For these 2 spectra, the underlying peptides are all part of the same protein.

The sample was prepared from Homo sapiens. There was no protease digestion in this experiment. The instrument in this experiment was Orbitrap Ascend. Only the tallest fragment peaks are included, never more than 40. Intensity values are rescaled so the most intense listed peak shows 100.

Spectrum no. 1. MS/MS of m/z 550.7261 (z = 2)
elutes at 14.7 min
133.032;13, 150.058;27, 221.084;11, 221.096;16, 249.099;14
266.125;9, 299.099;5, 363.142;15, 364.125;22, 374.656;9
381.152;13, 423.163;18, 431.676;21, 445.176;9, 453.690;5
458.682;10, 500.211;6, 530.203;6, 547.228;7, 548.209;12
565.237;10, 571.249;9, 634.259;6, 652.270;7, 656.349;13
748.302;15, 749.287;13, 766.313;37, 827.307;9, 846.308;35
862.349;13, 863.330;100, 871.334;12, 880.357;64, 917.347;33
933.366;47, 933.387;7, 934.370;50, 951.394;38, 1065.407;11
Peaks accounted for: 150.058 -> y1 +M, 221.096 -> y2 +A, 266.125 -> b2 +QH, 381.152 -> b3 +D, 565.237 -> b5 +PS, 652.270 -> b6 +S, 766.313 -> b7 +N, 880.357 -> b8 +N, 951.394 -> b9 +A, 249.099 -> b2-17, 363.142 -> b3-18, 364.125 -> b3-17, 547.228 -> b5-18, 548.209 -> b5-17, 634.259 -> b6-18, 748.302 -> b7-18, 749.287 -> b7-17, 374.656 -> b7-18^2, 862.349 -> b8-18, 863.330 -> b8-17, 431.676 -> b8-18^2, 933.387 -> b9-18, 934.370 -> b9-17, 500.211 -> internal-PSSNN, 571.249 -> internal-PSSNNA
Peptide call: QHDPSSNNAM (99%)

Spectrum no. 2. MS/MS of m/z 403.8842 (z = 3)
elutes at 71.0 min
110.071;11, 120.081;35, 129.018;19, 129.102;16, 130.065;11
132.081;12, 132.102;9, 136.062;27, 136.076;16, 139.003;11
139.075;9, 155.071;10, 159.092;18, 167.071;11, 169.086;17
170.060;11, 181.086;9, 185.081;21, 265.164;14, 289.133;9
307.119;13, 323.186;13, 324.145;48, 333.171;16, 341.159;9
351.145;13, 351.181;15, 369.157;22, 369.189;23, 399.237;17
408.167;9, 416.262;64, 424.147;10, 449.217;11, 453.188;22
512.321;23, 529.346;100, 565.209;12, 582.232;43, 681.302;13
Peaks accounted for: 132.102 -> y1 +L, 416.262 -> y3 +RQ, 529.346 -> y4 +L, 324.145 -> b2 +WH, 453.188 -> b3 +E, 582.232 -> b4 +E, 681.302 -> b5 +V, 399.237 -> y3-17, 512.321 -> y4-17, 110.071 -> Imm-H, 159.092 -> Imm-W
Peptide call: WHEEVLRQL (99%)

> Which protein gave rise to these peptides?
Transformation/transcription domain-associated protein (TRRAP, Q9Y4A5).